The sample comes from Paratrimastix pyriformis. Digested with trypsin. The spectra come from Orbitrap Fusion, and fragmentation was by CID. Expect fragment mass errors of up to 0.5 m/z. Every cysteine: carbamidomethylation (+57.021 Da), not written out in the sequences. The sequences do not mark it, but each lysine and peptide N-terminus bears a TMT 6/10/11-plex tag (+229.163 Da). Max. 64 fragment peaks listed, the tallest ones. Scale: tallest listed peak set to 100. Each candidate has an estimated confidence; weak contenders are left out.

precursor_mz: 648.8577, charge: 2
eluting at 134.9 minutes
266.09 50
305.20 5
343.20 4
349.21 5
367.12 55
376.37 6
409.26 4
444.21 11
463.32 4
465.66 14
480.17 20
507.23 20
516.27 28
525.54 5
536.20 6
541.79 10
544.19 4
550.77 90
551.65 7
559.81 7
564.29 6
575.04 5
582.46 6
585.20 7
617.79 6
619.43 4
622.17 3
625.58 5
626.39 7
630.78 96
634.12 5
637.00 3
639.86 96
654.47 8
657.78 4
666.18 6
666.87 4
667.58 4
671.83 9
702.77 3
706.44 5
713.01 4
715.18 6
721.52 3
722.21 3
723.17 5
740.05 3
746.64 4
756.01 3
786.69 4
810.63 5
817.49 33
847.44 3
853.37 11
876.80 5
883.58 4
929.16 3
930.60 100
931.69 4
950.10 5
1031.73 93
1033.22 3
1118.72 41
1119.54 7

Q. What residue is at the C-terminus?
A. Residue: cysteine (C).

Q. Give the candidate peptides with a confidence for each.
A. ITPIYLTSC, probability 99%

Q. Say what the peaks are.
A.
266.09: y2+
343.20: b1+
349.21: y3-H2O+
367.12: y3+
444.21: b2+
480.17: y4+
639.86: p-H2O++
654.47: b4+
817.49: b5+
853.37: y7+
930.60: b6+
931.69: b6+ isotope
1031.73: b7+
1118.72: b8+
1119.54: b8+ isotope

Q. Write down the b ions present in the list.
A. b1, b2, b4, b5, b6, b7 and b8.

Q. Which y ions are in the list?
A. y2, y3, y4 and y7.

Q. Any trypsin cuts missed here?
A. No, none.